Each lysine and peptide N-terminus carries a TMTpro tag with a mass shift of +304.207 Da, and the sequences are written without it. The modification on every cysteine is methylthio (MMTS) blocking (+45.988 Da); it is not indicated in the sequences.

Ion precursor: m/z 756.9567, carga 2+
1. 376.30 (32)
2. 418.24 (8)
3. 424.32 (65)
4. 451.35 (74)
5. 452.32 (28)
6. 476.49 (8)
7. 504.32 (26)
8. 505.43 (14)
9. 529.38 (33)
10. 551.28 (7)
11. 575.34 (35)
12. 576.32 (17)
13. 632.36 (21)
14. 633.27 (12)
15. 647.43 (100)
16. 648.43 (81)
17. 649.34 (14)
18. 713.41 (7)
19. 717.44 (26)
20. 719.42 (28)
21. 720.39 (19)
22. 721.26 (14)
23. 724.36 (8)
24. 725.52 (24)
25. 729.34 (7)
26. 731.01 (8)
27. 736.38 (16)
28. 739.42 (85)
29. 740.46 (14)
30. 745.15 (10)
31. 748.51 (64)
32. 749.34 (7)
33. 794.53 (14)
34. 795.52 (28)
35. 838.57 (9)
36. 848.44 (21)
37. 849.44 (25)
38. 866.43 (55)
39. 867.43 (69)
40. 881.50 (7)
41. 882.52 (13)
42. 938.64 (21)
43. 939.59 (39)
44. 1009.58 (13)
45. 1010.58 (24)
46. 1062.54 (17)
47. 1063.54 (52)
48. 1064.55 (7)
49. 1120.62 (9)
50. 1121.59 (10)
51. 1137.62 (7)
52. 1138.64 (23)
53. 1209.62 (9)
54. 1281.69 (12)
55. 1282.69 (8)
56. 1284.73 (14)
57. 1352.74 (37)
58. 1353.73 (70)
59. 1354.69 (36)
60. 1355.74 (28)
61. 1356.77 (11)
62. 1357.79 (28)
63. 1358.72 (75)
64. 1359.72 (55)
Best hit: AQAGSFPVK, confident
Modifications: only the fixed ones
Molecular formula: C57[13C]14H115N13[15N]4O18
Calculated monoisotopic mass: 1511.8957 Da
Precursor mass error: +2.1 ppm
Share of listed intensity explained: 31%
Organism: Homo sapiens
Fragment assignments: b1+ = 376.30; y1+ = 451.35; y1+ 13C = 452.32; b2+ = 504.32; b3+ = 575.34; b3+ 13C = 576.32; b4+ = 632.36; y3+ = 647.43; b5+ = 719.42; y4+ = 794.53; b6-H2O+ = 848.44; b6-NH3+ = 849.44; b6+ = 866.43; y5+ = 881.50; y6+ = 938.64; y7+ = 1009.58; b8+ = 1062.54; y8-NH3+ = 1120.62; y8+ = 1137.62

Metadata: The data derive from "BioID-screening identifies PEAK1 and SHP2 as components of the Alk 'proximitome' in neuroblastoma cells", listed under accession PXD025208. The sample derives from Homo sapiens. Conditions of this sample: strain: neuroblastoma cell line expressing inducible ALK-BirA*; material: cells; extract: streptavidin pull-down of biotinylated proteins. Proteolysis was carried out with trypsin. For these measurements the instrument was Orbitrap Fusion Lumos and fragmentation was done by CID. MS2 resolution: low (0.5 m/z tolerance).